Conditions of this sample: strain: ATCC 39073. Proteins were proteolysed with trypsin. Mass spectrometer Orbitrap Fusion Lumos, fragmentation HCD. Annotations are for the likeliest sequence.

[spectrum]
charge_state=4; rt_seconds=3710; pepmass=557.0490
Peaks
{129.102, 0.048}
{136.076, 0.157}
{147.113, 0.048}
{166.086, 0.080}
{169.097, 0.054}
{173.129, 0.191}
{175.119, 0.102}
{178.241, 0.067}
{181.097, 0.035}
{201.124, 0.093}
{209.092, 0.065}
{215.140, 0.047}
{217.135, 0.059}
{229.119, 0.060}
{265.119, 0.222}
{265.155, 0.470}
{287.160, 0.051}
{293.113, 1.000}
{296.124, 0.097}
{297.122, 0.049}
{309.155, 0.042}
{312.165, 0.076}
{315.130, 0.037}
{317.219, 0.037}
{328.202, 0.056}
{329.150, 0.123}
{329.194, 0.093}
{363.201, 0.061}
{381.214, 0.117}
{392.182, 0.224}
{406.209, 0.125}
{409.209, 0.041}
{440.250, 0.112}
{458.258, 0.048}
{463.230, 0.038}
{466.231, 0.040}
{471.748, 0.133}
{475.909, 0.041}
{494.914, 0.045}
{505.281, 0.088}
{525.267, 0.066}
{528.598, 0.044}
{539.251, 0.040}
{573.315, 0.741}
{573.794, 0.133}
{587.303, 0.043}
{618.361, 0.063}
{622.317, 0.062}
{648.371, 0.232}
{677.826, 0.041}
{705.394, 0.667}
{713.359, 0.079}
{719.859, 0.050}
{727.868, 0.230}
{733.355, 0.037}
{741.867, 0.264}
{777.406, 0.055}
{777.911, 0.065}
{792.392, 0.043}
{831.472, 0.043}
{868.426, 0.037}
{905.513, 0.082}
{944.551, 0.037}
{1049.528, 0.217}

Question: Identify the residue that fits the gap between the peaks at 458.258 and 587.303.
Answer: Gap: 129.045 | Match: glutamate (E) | Residue mass: 129.043

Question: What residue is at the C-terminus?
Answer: Arginine (R).

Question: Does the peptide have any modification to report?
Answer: No modification to report.

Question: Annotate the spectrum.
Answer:
175.12	y(1)
329.19	y(3)
573.32	y(5)
287.16	y(5)++
201.12	b(2)
458.26	b(4)
587.30	b(5)
1049.53	b(9)
525.27	b(9)++
573.79	b(10)++
622.32	b(11)++
727.87	b(13)++
777.41	b(14)++
312.17	y(3)-NH3
440.25	b(4)-H2O
173.13	a(2)
309.16	internal PPN
406.21	internal PPPN
463.23	internal PHLD
505.28	internal PPPNV
777.91	b(14)++ 13C

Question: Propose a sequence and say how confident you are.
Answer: SLEKEPHLDPPPNVVPFPGR
Probability: 0.99

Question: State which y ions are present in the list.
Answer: y1, y3 and y5.